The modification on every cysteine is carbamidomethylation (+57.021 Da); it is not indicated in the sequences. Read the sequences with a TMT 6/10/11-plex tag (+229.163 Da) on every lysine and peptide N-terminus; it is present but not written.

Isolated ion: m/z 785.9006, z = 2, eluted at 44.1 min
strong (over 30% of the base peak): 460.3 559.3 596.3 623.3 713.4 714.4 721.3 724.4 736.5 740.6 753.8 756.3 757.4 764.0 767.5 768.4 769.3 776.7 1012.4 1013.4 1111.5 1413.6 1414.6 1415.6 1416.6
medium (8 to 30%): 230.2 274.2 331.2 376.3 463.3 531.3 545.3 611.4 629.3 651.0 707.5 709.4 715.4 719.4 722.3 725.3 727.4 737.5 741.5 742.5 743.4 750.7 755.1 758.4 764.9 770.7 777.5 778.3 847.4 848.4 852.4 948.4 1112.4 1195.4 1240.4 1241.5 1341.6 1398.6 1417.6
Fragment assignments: 376.3 (y1+ +K), 463.3 (y2+ +S), 623.3 (y3+ +C), 724.4 (y4+ +T), 852.4 (y5+ +Q), 1012.4 (y6+ +C), 1111.5 (y7+ +V), 1240.4 (y8+ +E), 331.2 (b1+ +T), 460.3 (b2+ +E), 559.3 (b3+ +V), 719.4 (b4+ +C), 847.4 (b5+ +Q), 948.4 (b6+ +T), 1195.4 (b8+ +CS), 531.3 (a3+), 776.7 (parent-H2O++), 725.3 (y4+ M+1), 848.4 (b5+ M+1), 1013.4 (y6+ M+1), 1112.4 (y7+ M+1), 1241.5 (y8+ M+1)
Call: TEVCQTCSK [very high, 99%]
Modifications: only the fixed ones; Chemical formula: C58[13C]8H113N15[15N]2O22S2; Cleavages seen: 8 of 8; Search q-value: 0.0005; Measured neutral mass: 1569.787 Da; Order not fixed by the main ion series: none

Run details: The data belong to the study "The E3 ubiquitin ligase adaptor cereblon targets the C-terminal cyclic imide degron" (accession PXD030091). Species listed for the study: Homo sapiens and Bos taurus. Conditions of this sample: strain: HEK293T; material: cells. Digestion of the proteins employed trypsin. Fragmentation was carried out by CID, with Orbitrap Fusion Lumos as the instrument. Low-resolution MS/MS; allow 0.5 m/z on fragment masses.